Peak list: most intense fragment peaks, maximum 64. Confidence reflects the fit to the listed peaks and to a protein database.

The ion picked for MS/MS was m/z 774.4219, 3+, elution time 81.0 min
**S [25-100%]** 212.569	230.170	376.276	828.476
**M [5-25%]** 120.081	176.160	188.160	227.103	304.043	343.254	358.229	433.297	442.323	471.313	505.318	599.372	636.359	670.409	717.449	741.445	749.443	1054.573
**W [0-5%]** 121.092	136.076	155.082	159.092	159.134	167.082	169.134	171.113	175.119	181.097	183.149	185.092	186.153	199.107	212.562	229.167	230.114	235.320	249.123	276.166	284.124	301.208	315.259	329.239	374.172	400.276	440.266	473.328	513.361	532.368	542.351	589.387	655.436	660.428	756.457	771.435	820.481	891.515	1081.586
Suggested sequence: [TMT6plex]-QLQAASPEFTQAAIMEK[TMT6plex]
Assignment confidence: 99%
Molecular formula: C97[13C]8H171N23[15N]2O31S
Share of listed intensity explained: 66%
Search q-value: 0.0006
Precursor neutral mass: 2320.244 Da
Peak identities: 120.081 = immonium F; 167.082 = int SP-H2O; 185.092 = int SP; 199.107 = int PE-CO; 227.103 = int PE; 230.114 = int TQ; 230.170 = cleaved tag; 249.123 = int FT; 358.229 = b1; 374.172 = int PEF; 376.276 = y1; 471.313 = b2; 505.318 = y2; 599.372 = b3; 636.359 = y3; 670.409 = b4; 741.445 = b5; 749.443 = y4; 820.481 = y5; 828.476 = b6; 891.515 = y6; 1054.573 = b8

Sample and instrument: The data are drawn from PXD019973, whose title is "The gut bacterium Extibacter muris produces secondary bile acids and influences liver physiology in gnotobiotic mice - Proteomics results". Biological source: Mus musculus. Experimental condition: material: liver. Protein cleavage by trypsin. The spectra were recorded on Q Exactive HF.